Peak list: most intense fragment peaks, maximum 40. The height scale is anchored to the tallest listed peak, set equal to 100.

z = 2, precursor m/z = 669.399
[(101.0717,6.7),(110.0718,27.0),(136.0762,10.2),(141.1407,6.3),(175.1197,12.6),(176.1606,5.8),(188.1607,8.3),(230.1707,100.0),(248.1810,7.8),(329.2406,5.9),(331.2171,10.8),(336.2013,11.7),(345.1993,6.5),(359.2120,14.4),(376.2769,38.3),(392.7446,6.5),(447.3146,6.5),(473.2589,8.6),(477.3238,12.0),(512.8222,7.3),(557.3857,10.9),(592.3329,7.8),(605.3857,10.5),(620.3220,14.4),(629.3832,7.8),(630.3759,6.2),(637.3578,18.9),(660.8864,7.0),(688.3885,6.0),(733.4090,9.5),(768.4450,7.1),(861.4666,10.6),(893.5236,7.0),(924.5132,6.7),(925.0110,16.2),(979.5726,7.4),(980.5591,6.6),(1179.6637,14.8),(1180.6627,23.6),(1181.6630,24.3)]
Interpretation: [TMT6plex]-ENFLQTK[TMT6plex]
Confidence: confident, 99%
Formula: C55[13C]8H102N12[15N]2O17
Backbone bonds with an ion: 6 of 6
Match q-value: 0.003
Protein match: Large ribosomal subunit protein uL1m (MRPL1, Q9BYD6)
Taxon: Homo sapiens
Precursor neutral mass: 1336.783 Da
Residues whose order the peaks leave open: none
Fragment annotation:
[(101.0717,6.7) imm. Q,(110.0718,27.0) ?,(136.0762,10.2) ?,(141.1407,6.3) ?,(175.1197,12.6) ?,(176.1606,5.8) ?,(188.1607,8.3) ?,(230.1707,100.0) whole tag,(248.1810,7.8) ?,(329.2406,5.9) ?,(331.2171,10.8) a1,(336.2013,11.7) ?,(345.1993,6.5) ?,(359.2120,14.4) b1,(376.2769,38.3) y1,(392.7446,6.5) ?,(447.3146,6.5) ?,(473.2589,8.6) b2,(477.3238,12.0) y2,(512.8222,7.3) ?,(557.3857,10.9) ?,(592.3329,7.8) a3,(605.3857,10.5) y3,(620.3220,14.4) b3,(629.3832,7.8) ?,(630.3759,6.2) ?,(637.3578,18.9) ?,(660.8864,7.0) p-NH3(2+),(688.3885,6.0) ?,(733.4090,9.5) b4,(768.4450,7.1) ?,(861.4666,10.6) b5,(893.5236,7.0) ?,(924.5132,6.7) ?,(925.0110,16.2) ?,(979.5726,7.4) y6,(980.5591,6.6) ?,(1179.6637,14.8) ?,(1180.6627,23.6) ?,(1181.6630,24.3) ?]

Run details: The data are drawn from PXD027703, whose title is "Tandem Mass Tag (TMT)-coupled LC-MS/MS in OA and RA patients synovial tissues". The sample was prepared from Homo sapiens. Experimental condition: run type: fraction series; material: synovial tissue; mixed groups: rheumatoid arthritis pools and osteoarthritis pools; extract: high pH reversed-phase peptide fraction. Digestion: trypsin. These are HCD spectra acquired on Q Exactive.